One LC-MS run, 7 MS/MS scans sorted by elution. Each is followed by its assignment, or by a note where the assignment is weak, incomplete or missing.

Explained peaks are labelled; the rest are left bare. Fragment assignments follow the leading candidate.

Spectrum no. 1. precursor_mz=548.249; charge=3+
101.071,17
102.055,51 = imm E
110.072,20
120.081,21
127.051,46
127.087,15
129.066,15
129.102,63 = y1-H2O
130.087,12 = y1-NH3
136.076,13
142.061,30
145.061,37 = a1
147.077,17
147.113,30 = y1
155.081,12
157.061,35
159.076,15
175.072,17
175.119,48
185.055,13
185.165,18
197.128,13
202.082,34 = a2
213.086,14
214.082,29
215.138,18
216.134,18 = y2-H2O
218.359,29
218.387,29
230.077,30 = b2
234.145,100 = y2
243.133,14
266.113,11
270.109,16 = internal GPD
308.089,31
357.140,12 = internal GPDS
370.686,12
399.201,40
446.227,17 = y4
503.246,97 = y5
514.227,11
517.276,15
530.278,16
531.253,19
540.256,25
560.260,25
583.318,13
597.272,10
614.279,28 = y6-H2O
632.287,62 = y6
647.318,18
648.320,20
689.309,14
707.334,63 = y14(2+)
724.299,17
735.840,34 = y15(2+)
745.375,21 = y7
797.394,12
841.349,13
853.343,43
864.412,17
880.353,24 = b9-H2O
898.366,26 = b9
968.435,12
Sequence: (cam)-DGGGRGPDELEGPDSK - outside chance, 35%; alternatively D(cam)GGGRGPDELEGPDSK - outside chance, 20%; alternatively DGGGRGPDE(cam)LEGPDSK - outside chance, 10%; alternatively DGGGRGPD(cam)ELEGPDSK - outside chance, 10%
Positional isomers that this scan does not fully resolve.

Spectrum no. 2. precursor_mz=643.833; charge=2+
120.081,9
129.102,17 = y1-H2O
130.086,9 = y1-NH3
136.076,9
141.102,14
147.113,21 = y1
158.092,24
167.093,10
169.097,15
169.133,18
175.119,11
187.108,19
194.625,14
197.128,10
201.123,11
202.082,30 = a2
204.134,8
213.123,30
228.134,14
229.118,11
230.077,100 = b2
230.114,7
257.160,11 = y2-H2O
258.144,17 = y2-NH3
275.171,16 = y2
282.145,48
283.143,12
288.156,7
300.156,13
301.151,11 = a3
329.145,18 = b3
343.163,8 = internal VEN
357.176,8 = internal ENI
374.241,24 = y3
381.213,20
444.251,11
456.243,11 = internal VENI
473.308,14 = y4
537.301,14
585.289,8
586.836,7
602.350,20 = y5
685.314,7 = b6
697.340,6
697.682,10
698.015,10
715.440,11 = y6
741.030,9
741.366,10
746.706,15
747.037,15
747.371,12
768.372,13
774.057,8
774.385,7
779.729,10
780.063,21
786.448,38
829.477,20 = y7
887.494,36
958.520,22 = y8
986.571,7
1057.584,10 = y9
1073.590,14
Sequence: (cam)-GDVENIEVVQK - uncertain, 50%; alternatively GD(cam)VENIEVVQK - outside chance, 20%
Positional isomers that this scan does not fully resolve.

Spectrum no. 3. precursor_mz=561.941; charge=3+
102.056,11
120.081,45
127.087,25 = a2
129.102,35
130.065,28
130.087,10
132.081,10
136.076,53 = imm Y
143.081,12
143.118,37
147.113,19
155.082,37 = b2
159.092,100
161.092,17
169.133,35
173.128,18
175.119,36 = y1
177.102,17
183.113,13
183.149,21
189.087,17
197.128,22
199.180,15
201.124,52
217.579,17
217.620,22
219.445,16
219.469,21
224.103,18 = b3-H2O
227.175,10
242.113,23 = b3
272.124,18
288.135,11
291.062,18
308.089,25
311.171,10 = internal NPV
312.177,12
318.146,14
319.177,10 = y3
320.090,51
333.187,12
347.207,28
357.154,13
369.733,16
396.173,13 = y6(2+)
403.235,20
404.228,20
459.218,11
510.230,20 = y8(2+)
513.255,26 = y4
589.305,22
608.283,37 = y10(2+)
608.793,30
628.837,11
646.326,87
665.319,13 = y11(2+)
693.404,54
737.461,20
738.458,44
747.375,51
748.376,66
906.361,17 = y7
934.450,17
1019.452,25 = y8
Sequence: GPSLNPVLDYDH(cam)GSR - favoured, 70%

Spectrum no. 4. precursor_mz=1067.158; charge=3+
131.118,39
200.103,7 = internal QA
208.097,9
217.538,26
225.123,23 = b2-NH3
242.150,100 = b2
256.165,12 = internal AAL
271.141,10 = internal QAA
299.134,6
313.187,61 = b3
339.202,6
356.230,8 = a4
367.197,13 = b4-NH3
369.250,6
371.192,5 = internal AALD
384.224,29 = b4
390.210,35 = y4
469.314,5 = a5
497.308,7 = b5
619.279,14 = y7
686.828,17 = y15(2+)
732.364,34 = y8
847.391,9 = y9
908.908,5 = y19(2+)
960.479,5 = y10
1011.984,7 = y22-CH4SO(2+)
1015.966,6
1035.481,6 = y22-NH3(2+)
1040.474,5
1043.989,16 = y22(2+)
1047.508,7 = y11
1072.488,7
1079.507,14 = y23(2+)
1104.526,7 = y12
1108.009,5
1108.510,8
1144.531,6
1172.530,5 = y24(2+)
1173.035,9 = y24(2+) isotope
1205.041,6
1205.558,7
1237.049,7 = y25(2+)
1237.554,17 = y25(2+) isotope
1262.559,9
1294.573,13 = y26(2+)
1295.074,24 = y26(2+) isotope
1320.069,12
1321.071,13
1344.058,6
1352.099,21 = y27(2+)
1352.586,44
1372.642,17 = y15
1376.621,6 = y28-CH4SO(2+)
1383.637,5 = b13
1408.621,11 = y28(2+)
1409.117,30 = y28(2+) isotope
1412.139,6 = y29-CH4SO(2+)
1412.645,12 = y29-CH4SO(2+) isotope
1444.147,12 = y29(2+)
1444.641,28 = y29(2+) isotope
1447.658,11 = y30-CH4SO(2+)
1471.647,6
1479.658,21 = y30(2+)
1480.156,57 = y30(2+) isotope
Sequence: LQAALDDEE(cam)AGGRPAM(ox)EPGNGSLDLGGDSAGR - uncertain, 50%; alternatively LQAALDDEEAGGRPAM(ox)E(cam)PGNGSLDLGGDSAGR - outside chance, 10%; alternatively LQAALDDE(cam)EAGGRPAM(ox)EPGNGSLDLGGDSAGR - outside chance, 5%
Positional isomers that this scan does not fully resolve.

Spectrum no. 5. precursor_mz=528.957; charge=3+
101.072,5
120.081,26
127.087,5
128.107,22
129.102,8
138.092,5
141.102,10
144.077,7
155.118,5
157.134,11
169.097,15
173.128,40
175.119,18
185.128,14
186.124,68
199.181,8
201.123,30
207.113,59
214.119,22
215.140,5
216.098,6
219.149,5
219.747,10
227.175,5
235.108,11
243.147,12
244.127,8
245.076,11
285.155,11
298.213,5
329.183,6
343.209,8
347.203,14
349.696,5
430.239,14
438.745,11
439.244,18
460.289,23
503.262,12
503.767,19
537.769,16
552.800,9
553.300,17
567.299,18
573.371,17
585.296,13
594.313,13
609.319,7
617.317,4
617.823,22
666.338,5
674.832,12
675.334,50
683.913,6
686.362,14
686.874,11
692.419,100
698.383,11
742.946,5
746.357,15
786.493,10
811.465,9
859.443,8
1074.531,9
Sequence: no peptide assigned

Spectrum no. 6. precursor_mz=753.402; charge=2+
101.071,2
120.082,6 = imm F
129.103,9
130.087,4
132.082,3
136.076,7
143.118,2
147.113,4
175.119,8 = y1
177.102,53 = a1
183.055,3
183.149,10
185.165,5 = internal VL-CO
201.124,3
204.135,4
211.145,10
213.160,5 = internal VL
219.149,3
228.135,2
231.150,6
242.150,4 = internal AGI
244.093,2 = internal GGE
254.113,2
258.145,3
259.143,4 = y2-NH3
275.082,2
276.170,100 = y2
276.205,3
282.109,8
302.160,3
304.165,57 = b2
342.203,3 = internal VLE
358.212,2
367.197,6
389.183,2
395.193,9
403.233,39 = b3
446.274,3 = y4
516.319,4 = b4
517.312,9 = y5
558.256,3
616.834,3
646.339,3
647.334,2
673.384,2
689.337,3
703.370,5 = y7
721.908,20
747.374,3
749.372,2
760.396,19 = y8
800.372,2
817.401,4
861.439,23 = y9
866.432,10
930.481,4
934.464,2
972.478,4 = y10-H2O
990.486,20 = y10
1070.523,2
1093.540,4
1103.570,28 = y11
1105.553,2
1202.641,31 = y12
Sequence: (cam)-FVVLETGGEAGITR - favoured, 70%

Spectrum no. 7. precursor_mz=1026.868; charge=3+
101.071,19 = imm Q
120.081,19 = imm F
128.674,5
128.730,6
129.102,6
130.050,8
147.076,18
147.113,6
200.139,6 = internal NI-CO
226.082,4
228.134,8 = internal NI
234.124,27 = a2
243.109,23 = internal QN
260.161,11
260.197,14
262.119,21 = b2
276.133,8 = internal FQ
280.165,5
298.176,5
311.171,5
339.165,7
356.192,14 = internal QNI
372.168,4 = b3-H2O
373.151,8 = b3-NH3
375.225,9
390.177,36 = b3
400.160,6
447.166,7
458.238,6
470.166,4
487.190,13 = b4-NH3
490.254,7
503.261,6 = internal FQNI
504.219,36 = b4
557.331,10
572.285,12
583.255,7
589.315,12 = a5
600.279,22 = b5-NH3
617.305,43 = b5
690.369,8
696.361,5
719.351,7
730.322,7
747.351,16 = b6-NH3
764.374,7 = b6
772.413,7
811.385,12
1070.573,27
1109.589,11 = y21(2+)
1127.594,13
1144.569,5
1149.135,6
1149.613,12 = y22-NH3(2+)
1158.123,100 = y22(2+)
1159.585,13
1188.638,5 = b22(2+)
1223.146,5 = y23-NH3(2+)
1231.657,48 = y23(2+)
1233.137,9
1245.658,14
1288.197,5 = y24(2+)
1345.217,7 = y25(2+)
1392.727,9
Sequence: NFQNIFPPSATLHLSNIPPSVTVDDLKN - probable, 90%
Molecular formula: C139H216N36O43
Cleavages seen: 7 of 27
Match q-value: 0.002
Source protein: Polypyrimidine tract-binding protein 3 (PTBP3, O95758)
Protein's organism: Homo sapiens

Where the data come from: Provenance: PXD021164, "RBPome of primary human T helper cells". The sample was taken from Homo sapiens. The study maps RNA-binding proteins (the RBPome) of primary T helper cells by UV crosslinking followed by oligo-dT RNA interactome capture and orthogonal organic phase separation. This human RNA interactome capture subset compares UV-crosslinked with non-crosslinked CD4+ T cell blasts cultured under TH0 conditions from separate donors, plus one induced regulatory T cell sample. Conditions of this sample: material: CD4+ T helper cells (TH0 culture); treatment: UV crosslinking; extract: oligo-dT RNA interactome capture eluate, RNase treated. The proteins had been digested by trypsin. Instrument: Q Exactive HF; fragmentation: HCD.